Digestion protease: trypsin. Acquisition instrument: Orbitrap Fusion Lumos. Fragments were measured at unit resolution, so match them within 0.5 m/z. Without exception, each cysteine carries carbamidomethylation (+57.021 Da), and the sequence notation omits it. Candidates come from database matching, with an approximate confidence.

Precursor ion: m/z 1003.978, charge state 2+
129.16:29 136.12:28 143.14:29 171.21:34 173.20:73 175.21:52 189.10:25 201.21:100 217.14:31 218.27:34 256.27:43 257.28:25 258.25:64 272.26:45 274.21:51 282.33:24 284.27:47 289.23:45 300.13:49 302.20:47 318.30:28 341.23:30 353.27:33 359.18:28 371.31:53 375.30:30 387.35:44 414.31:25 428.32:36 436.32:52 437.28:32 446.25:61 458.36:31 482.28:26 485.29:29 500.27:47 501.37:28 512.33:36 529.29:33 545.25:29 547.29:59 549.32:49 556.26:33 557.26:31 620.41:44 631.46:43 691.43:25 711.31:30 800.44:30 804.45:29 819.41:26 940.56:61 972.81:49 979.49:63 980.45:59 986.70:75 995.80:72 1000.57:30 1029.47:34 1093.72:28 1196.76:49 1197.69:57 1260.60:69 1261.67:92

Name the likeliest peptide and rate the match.
  SITSEGGDPALCQAALM(+15.99)AAK 0.99

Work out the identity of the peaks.
218.27: y2+, 289.23: y3+, 436.32: y4+, 549.32: y5+, 620.41: y6+, 691.43: y7+, 819.41: y8+, 979.49: y9+, 1260.60: y12+, 201.21: b2+, 302.20: b3+, 129.16: y1-H2O+, 500.27: b5-H2O+, 173.20: a2+, 274.21: a3+